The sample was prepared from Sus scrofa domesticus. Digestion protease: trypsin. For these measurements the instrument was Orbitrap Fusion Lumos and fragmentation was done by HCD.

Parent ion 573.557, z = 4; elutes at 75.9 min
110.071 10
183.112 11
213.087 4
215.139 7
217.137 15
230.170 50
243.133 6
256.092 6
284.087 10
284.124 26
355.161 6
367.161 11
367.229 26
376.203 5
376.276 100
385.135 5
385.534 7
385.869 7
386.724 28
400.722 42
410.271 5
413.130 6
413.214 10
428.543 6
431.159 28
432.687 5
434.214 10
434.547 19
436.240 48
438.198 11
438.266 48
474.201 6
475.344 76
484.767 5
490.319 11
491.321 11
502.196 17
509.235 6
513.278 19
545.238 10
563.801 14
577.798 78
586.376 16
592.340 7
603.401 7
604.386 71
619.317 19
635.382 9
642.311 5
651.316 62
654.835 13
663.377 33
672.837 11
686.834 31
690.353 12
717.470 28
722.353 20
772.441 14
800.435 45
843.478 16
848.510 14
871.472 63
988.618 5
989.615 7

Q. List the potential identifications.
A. [+229.1629]-HAPGAHAPGEM[+15.9949]AAMIEVK[+229.1629] 99%

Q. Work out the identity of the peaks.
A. y1 at 376.28; y2 at 475.34; y3 at 604.39; y4 at 717.47; y5 at 848.51; b1 at 367.23; b2 at 438.27; b4 at 592.34; b5 at 663.38; b6 at 800.44; b6 2+ at 400.72; b7 at 871.47; b7 2+ at 436.24; b8 2+ at 484.77; b9 2+ at 513.28; b10 2+ at 577.80; b10 3+ at 385.53; b11 2+ at 651.32; b11 3+ at 434.55; b12 2+ at 686.83; b13 2+ at 722.35; y3-H2O at 586.38; b11-H2O 2+ at 642.31; a2 at 410.27; a5 at 635.38; a6 at 772.44; a7 at 843.48; int IE-CO at 215.14; int IE at 243.13; int PGE at 284.12; int APGE at 355.16; int PGEM[+15.9949] at 431.16; int PGAHA at 434.21; int PGEM[+15.9949]A at 502.20; imm. H at 110.07; cleaved tag at 230.17; b10 3+ isotope at 385.87

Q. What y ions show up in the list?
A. y1, y2, y3, y4 and y5.

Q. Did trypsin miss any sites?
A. There are none.